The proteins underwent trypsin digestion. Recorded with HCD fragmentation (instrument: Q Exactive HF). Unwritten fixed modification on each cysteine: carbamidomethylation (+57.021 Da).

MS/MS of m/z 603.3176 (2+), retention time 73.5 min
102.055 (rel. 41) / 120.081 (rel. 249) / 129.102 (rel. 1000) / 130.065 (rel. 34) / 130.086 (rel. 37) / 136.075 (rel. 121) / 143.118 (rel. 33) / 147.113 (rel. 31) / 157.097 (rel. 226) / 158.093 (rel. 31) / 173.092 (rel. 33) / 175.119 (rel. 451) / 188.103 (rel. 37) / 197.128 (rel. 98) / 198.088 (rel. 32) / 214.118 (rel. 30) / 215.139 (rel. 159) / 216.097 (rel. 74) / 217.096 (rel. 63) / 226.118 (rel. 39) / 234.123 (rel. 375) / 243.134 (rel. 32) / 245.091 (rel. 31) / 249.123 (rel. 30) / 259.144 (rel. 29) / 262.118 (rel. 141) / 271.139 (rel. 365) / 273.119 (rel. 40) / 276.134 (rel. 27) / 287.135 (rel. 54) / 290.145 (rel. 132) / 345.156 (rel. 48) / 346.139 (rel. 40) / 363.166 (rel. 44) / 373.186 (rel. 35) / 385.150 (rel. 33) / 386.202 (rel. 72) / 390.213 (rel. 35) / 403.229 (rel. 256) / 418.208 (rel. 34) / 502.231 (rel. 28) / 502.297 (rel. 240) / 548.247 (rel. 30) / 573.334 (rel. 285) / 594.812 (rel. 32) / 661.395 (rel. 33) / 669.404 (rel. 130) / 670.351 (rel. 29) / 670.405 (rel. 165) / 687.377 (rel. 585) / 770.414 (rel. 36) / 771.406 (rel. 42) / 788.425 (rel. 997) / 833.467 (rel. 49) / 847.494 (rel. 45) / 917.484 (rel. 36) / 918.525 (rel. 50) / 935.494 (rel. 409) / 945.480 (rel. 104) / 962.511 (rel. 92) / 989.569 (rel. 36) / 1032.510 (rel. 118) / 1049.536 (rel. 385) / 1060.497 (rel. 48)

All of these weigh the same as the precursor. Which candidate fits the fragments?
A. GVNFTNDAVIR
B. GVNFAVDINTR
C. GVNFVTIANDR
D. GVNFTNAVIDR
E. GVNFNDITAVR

Answer: D (GVNFTNAVIDR). Compare the matched b and y ions: 9 for A, 8 for B, 8 for C, 12 for D and 7 for E.

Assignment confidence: 99%
Peak labels:
mz,ion
175.119,y1+
290.145,y2+
403.229,y3+
502.297,y4+
573.334,y5+
687.377,y6+
788.425,y7+
935.494,y8+
1049.536,y9+
157.097,b2+
271.139,b3+
418.208,b4+
158.093,y1-NH3+
273.119,y2-NH3+
386.202,y3-NH3+
670.351,y6-NH3+
770.414,y7-H2O+
771.406,y7-NH3+
917.484,y8-H2O+
1032.510,y9-NH3+
502.231,b5-NH3+
129.102,a2+
390.213,a4+
188.103,int TN-CO
198.088,int TN-H2O
214.118,int VN
216.097,int TN
234.123,int NF-CO
249.123,int FT
262.118,int NF
287.135,int TNA
345.156,int NFT-H2O
363.166,int NFT
120.081,immonium F